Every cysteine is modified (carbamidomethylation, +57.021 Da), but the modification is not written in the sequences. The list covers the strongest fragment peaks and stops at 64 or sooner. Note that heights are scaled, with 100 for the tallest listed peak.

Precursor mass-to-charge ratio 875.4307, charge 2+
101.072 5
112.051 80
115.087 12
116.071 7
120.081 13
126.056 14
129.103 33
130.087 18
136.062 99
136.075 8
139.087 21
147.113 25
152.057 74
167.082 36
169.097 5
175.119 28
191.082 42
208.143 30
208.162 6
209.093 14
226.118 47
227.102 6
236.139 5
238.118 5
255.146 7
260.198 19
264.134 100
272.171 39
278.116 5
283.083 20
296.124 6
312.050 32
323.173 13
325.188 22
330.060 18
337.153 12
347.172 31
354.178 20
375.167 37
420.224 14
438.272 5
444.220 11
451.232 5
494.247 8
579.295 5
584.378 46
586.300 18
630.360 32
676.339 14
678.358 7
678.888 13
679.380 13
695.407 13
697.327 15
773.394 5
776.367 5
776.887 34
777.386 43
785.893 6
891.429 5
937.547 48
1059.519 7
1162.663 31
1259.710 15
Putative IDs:
* EPS(+79.97)PPPQPQQPQVIK | 0.99
Mods: phosphorylation on S3; Theoretical neutral mass: 1748.8499 Da; Intensity explained: 23%; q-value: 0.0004; Source protein: DUF8035 domain-containing protein (NCU00627, Q7SI25); Position in protein: 189-203
Fragment annotation: imm(Q) 101.072, y(1)-H2O 129.103, y(1)-NH3 130.087, y(1) 147.113, b(2)-H2O 209.093, b(2) 227.102, y(2) 260.198, b(3)-H3PO4 296.124, y(5) 584.378, y(11)++ 630.360, y(12)++ 678.888, y(6)-NH3 695.407, y(8) 937.547, y(10) 1162.663, y(11) 1259.710

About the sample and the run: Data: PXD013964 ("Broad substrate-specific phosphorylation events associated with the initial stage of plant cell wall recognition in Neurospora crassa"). This sample is of Neurospora crassa origin. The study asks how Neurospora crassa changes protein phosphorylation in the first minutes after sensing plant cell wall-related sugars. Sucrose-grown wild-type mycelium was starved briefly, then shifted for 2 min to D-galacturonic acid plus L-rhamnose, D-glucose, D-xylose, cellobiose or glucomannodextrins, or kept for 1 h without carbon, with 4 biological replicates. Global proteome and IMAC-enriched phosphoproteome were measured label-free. The protein sample was treated with trypsin for digestion. MS/MS acquired on Q Exactive.